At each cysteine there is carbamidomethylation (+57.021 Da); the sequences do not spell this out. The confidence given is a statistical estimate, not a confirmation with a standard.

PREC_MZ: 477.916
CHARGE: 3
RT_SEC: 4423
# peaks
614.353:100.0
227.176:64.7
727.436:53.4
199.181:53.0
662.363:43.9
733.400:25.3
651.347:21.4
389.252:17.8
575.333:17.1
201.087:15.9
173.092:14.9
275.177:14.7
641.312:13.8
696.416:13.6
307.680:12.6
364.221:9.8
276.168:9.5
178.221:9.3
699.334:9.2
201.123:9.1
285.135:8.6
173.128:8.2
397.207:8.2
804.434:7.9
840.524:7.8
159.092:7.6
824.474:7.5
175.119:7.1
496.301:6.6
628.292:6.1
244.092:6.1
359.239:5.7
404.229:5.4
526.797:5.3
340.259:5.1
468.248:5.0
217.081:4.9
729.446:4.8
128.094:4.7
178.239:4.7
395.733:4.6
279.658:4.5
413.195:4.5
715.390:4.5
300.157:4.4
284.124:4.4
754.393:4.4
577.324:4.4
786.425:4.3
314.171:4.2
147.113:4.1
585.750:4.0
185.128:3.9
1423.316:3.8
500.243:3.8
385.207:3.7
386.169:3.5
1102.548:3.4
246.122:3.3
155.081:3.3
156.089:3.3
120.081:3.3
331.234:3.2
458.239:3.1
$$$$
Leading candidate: AELADQAASWLTR [99%]
Calculated monoisotopic mass: 1430.7154 Da
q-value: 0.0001
Neutral mass: 1430.726 Da
Residues the ladder does not order: A1-E2
Explained peaks: y5 at 662.363, y6 at 733.400, y3 at 389.252, y4 at 575.333, b2 at 201.087, a2 at 173.092, y2 at 276.168, b7 at 699.334, y7 at 804.434, imm W at 159.092, y1 at 175.119, b6 at 628.292, y4-NH3^2 at 279.658, y6-H2O at 715.390, int(LAD) at 300.157, y7-H2O at 786.425, b3 at 314.171, b5 at 500.243, b4 at 385.207, int(ADQA) at 386.169, y8-NH3^2 at 458.239

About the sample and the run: The enzyme used for digestion was trypsin. The instrument was Orbitrap Fusion Lumos, and the fragmentation method was HCD.